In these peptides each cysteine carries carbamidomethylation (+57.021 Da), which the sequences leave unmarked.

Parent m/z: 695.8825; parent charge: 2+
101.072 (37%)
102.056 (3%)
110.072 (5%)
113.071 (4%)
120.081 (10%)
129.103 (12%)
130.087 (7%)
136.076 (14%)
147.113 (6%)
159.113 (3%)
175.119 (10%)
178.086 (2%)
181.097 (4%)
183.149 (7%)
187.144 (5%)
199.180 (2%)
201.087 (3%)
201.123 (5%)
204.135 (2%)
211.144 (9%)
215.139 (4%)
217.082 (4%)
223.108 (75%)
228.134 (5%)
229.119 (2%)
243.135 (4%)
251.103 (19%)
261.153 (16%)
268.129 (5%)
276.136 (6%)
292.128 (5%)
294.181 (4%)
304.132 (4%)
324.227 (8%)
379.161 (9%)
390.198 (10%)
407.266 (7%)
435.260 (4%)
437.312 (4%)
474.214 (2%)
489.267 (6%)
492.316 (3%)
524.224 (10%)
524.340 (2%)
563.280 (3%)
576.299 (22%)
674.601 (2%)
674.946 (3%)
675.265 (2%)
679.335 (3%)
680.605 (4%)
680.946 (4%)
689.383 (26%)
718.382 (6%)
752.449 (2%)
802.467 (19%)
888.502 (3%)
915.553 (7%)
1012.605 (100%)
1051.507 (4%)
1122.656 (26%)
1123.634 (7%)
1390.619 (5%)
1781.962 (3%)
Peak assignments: Imm-Q = 101.072, Imm-E = 102.056, y1-H2O = 129.103, y1-NH3 = 130.087, Imm-Y = 136.076, y1 = 147.113, int PL-CO = 183.149, int LS = 201.123, y2 = 204.135, int PL = 211.144, a2 = 223.108, int VE = 229.119, b2 = 251.103, y3 = 261.153, int YQ = 292.128, int PLL = 324.227, b3 = 379.161, y4 = 390.198, int PLLL = 437.312, y5 = 489.267, y6 = 576.299, y7 = 689.383, y8 = 802.467, y9 = 915.553, y10 = 1012.605, y11-H2O = 1122.656, y11-NH3 = 1123.634
Sequences that fit:
* SYQPLLLSVEGGK | 99%
PTMs: none; Molecular formula: C63H103N15O20; Share of listed intensity explained: 75%; Measured neutral mass: 1389.750 Da; Order not shown by the fragments: S1-Y2

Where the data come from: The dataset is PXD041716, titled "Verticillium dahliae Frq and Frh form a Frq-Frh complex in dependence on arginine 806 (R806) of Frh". Organism(s): Verticillium dahliae JR2. Digestion of the proteins employed trypsin. The mass spectrometer used for acquisition was Q Exactive HF. Note that fragments of known charge are reported as if singly charged.